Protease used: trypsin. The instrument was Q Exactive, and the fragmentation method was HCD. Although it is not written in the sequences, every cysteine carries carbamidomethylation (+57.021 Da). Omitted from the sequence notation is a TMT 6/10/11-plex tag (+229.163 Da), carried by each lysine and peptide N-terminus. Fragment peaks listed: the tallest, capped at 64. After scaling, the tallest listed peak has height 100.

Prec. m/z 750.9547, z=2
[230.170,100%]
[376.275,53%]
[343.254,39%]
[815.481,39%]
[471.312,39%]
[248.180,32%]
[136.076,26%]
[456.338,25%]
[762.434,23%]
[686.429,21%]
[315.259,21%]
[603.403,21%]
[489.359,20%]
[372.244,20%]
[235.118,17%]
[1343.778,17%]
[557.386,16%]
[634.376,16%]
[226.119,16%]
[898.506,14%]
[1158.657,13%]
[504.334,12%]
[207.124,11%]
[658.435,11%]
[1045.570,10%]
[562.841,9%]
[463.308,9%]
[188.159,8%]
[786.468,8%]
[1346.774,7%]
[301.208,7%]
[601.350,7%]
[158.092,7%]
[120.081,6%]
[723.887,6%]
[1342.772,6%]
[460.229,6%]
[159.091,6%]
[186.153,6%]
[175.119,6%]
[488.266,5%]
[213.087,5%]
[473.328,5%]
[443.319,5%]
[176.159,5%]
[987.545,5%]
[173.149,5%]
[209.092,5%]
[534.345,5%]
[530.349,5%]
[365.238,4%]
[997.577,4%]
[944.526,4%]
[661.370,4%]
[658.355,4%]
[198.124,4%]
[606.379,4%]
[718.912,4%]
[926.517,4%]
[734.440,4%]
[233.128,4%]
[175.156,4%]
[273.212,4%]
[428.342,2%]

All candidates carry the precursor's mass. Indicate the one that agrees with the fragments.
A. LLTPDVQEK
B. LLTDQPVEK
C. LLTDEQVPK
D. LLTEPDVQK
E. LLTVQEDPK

D: LLTEPDVQK.

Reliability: 0.99
Ions assigned: whole tag at 230.17, a1 at 315.26, b1 at 343.25, y1 at 376.28, a2 at 428.34, b2 at 456.34, y2 at 504.33, b3 at 557.39, y3 at 603.40, a4 at 658.44, b4 at 686.43, y5 at 815.48, b6 at 898.51, y6-H2O at 926.52, y6 at 944.53, b7 at 997.58, y7 at 1045.57, y8 at 1158.66